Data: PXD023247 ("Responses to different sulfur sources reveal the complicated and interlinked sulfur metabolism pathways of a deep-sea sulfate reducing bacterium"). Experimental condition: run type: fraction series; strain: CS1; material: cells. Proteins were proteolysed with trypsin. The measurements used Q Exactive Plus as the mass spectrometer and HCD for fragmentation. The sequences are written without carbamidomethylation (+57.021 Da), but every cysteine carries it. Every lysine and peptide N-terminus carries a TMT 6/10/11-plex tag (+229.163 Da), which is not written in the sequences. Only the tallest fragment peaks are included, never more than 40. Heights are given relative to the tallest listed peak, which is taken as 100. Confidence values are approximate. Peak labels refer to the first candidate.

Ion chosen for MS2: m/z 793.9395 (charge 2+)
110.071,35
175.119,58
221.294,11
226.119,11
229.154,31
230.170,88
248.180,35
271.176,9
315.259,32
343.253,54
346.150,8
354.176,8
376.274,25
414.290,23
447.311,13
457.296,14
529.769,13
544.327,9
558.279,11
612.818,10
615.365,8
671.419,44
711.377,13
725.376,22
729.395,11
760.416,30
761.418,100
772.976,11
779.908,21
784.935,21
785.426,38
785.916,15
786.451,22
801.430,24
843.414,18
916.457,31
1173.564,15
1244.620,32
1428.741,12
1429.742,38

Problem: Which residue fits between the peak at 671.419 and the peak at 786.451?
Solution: The separation is 115.032, consistent with aspartate (D) at residue mass 115.027.

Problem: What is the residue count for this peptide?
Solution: Peptide length = 14 residues.

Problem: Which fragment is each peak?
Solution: 175.119: y1, 230.170: intact tag, 271.176: y2-NH3, 315.259: a1, 343.253: b1, 457.296: b2, 544.327: b3, 615.365: b4, 671.419: y7, 784.935: p-H2O^2+, 785.426: p-NH3^2+, 786.451: y8, 801.430: b6, 916.457: b7, 1244.620: y13

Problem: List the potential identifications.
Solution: INSAADDAAGLAIR
Probability correct: 99%

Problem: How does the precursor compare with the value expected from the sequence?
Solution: The error is +1.1 ppm, given a calculated m/z of 793.9386.

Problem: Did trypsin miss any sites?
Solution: Missed sites: 0.

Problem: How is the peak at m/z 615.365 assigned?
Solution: The ion b4 accounts for m/z 615.365: the first 4 residues (INSA), charge 1+.